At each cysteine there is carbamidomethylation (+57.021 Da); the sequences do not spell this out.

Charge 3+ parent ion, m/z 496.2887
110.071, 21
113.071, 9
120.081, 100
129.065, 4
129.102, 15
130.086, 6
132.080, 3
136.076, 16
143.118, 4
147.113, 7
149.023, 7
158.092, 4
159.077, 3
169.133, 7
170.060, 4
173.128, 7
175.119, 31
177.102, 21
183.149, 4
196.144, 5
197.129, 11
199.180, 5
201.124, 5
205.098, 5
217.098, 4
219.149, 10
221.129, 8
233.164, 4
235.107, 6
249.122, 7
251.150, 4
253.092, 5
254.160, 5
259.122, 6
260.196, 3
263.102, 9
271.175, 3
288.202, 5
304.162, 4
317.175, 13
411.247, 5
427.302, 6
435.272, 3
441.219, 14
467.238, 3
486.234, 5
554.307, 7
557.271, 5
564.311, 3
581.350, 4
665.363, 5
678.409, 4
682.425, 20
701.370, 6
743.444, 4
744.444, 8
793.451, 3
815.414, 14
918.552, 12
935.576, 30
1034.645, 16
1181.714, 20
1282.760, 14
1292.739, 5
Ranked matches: {"GFTFVPRPPISIR": 0.99}
Chemical formula: C71H111N19O16
Monoisotopic mass: 1485.8456 Da
Mass error: -0.9 ppm
Explained intensity: 54%
Protein: FACT complex subunit SSRP1 (A0A3Q0KPJ4)
Residues: 357-369
Species: Schistosoma mansoni
Measured neutral mass: 1485.844 Da
Assigned peaks: immonium F 120.081 | y_1-NH3 158.092 | internal-VP-CO 169.133 | internal-IS-CO 173.128 | y_1 175.119 | a_2 177.102 | internal-VP 197.129 | internal-IS 201.124 | b_2 205.098 | internal-FT-CO 221.129 | internal-FT 249.122 | internal-PR 254.160 | y_2-NH3 271.175 | y_2 288.202 | y_6 682.425 | y_8-NH3 918.552 | y_8 935.576 | y_9 1034.645 | y_10 1181.714 | y_11 1282.760

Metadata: Sampled organism(s): Schistosoma mansoni. Conditions of this sample: material: male posterior third (back end); time: adult, 45 days after mouse infection; sex: male. Proteins were cut into peptides with trypsin.